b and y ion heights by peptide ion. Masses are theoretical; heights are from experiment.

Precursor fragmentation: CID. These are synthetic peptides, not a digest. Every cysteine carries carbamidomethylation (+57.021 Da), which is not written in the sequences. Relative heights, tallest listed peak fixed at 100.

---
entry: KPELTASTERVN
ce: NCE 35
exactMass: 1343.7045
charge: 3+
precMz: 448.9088
data:
- mz: 353.180
  intensity: 40
  ann: "y6^2+"
- mz: 364.203
  intensity: 20
  ann: "b7^2+"
- mz: 517.273
  intensity: 40
  ann: "y4"
- mz: 557.299
  intensity: 40
  ann: "b10^2+"
- mz: 606.833
  intensity: 100
  ann: "b11^2+"
- mz: 618.321
  intensity: 20
  ann: "y5"
- mz: 640.366
  intensity: 20
  ann: "b6"

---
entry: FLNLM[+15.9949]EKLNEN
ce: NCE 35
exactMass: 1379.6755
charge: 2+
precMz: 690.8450
data:
- mz: 261.160
  intensity: 12
  ann: "b2"
- mz: 262.103
  intensity: 6
  ann: "y2"
- mz: 373.688
  intensity: 3
  ann: "y6^2+"
- mz: 375.203
  intensity: 24
  ann: "b3"
- mz: 376.146
  intensity: 9
  ann: "y3"
- mz: 446.733
  intensity: 12
  ann: "b7^2+"
- mz: 447.205
  intensity: 15
  ann: "y7^2+"
- mz: 488.287
  intensity: 18
  ann: "b4"
- mz: 489.230
  intensity: 12
  ann: "y4"
- mz: 503.276
  intensity: 12
  ann: "b8^2+"
- mz: 503.747
  intensity: 6
  ann: "y8^2+"
- mz: 560.297
  intensity: 100
  ann: "b9^2+"
- mz: 617.325
  intensity: 24
  ann: "y5"
- mz: 624.818
  intensity: 74
  ann: "b10^2+"
- mz: 635.322
  intensity: 26
  ann: "b5"
- mz: 746.368
  intensity: 15
  ann: "y6"
- mz: 764.365
  intensity: 9
  ann: "b6"
- mz: 892.460
  intensity: 6
  ann: "b7"
- mz: 893.403
  intensity: 29
  ann: "y7"
- mz: 1005.544
  intensity: 21
  ann: "b8"
- mz: 1006.487
  intensity: 24
  ann: "y8"
- mz: 1119.587
  intensity: 18
  ann: "b9"
- mz: 1120.530
  intensity: 26
  ann: "y9"
- mz: 1248.629
  intensity: 6
  ann: "b10"

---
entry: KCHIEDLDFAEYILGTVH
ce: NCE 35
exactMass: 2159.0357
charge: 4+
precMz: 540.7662
data:
- mz: 255.145
  intensity: 1
  ann: "y2"
- mz: 263.653
  intensity: 2
  ann: "y5^2+"
- mz: 320.195
  intensity: 2
  ann: "y6^2+"
- mz: 356.193
  intensity: 3
  ann: "y3"
- mz: 401.727
  intensity: 2
  ann: "y7^2+"
- mz: 413.214
  intensity: 41
  ann: "y4"
- mz: 453.540
  intensity: 2
  ann: "b11^3+"
- mz: 507.894
  intensity: 13
  ann: "b12^3+"
- mz: 526.298
  intensity: 20
  ann: "y5"
- mz: 545.589
  intensity: 6
  ann: "b13^3+"
- mz: 579.766
  intensity: 1
  ann: "b9^2+"
- mz: 583.284
  intensity: 100
  ann: "b14^3+"
- mz: 602.291
  intensity: 7
  ann: "b15^3+"
- mz: 615.285
  intensity: 3
  ann: "b10^2+"
- mz: 635.973
  intensity: 2
  ann: "b16^3+"
- mz: 639.382
  intensity: 4
  ann: "y6"
- mz: 679.806
  intensity: 29
  ann: "b11^2+"
- mz: 761.338
  intensity: 57
  ann: "b12^2+"
- mz: 802.446
  intensity: 1
  ann: "y7"
- mz: 817.880
  intensity: 54
  ann: "b13^2+"

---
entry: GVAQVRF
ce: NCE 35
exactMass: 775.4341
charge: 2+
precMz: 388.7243
data:
- mz: 157.097
  intensity: 29
  ann: "b2"
- mz: 166.086
  intensity: 30
  ann: "y1"
- mz: 228.134
  intensity: 16
  ann: "b3"
- mz: 275.161
  intensity: 2
  ann: "y4^2+"
- mz: 306.185
  intensity: 12
  ann: "b6^2+"
- mz: 310.679
  intensity: 71
  ann: "y5^2+"
- mz: 322.187
  intensity: 18
  ann: "y2"
- mz: 356.193
  intensity: 12
  ann: "b4"
- mz: 360.214
  intensity: 3
  ann: "y6^2+"
- mz: 421.256
  intensity: 34
  ann: "y3"
- mz: 455.261
  intensity: 12
  ann: "b5"
- mz: 549.314
  intensity: 35
  ann: "y4"
- mz: 611.362
  intensity: 46
  ann: "b6"
- mz: 620.352
  intensity: 100
  ann: "y5"